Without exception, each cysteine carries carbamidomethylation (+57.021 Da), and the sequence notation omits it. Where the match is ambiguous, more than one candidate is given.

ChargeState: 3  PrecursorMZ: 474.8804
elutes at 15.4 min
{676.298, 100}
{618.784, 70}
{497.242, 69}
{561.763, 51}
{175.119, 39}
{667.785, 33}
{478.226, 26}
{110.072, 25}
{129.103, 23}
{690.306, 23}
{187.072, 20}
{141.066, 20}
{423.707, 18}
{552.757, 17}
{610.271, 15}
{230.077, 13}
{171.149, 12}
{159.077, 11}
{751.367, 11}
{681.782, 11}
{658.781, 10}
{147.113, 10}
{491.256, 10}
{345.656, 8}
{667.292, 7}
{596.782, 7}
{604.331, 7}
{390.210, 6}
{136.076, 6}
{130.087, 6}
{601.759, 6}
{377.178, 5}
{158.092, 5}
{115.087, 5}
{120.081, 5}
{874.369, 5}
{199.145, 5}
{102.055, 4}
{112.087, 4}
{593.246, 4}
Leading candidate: AN[Deamidated]NEFRPDTSDR
Conf.: fairly confident
Chemical formula: C57H87N19O24
Monoisotopic mass: 1421.6171 Da
Error: +1.6 ppm
Intensity explained: 74%
From protein: Cell division protein DamX (damX, A0A6L9JPD2)
Protein's organism: Photorhabdus laumondii
Neutral mass: 1421.619 Da
Assignments: 102.055 = imm(E); 112.087 = imm(R-17); 120.081 = imm(F); 158.092 = y1-17; 159.077 = a2; 175.119 = y1; 187.072 = b2; 230.077 = int. N[Deamidated]N; 345.656 = y6^2; 377.178 = y3; 423.707 = y7^2; 478.226 = y4; 497.242 = y8^2; 552.757 = y9-18^2; 561.763 = y9^2; 610.271 = y10-17^2; 618.784 = y10^2; 667.292 = y11-18^2; 667.785 = y11-17^2; 676.298 = y11^2; 690.306 = y6

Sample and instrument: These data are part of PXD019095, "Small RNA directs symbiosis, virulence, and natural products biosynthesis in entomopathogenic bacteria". The sample originates from Photorhabdus laumondii. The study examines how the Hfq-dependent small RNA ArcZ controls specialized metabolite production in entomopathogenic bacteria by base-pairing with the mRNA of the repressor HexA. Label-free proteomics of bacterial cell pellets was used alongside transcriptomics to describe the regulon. The proteins underwent trypsin digestion. Acquisition instrument: Q Exactive.